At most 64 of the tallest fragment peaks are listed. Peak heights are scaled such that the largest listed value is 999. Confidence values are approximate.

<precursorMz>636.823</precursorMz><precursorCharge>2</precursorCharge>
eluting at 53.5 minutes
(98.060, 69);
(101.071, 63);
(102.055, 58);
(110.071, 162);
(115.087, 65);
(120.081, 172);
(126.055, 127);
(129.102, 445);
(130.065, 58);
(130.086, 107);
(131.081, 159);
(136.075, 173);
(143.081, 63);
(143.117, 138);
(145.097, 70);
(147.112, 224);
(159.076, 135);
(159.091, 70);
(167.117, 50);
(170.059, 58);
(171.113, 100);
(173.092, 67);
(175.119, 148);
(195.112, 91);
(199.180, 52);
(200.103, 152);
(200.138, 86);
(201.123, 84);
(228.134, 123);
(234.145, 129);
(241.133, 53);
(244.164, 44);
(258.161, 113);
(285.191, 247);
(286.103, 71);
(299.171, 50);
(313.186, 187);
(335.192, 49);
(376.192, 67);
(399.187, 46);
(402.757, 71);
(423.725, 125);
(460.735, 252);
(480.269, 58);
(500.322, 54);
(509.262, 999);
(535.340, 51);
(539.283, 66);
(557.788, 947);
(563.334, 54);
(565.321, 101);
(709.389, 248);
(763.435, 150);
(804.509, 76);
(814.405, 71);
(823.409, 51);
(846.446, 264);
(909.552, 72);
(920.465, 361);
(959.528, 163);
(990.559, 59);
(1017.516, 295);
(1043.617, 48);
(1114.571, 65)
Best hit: SAPPPC(cam)EIFVR (confident)
Mods: carbamidomethylation on C6; Formula: C57H89N15O16S; Share of listed intensity explained: 43%; Cleavages seen: 5 of 10; Precursor neutral mass: 1271.631 Da; Order taken from the database: S1-A2, C6-V10
What each peak is:
102.055,Imm-E
120.081,Imm-F
131.081,a2
159.076,b2
167.117,int PP-CO
175.119,y1
195.112,int PP
228.134,a3
460.735,y7^2+
509.262,y8^2+
557.788,y9^2+
823.409,y6
920.465,y7
1017.516,y8
1114.571,y9

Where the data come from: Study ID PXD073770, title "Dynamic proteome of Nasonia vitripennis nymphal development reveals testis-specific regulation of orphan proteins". Species sampled: Nasonia vitripennis. The protease here was trypsin. Spectra were acquired on Q Exactive HF.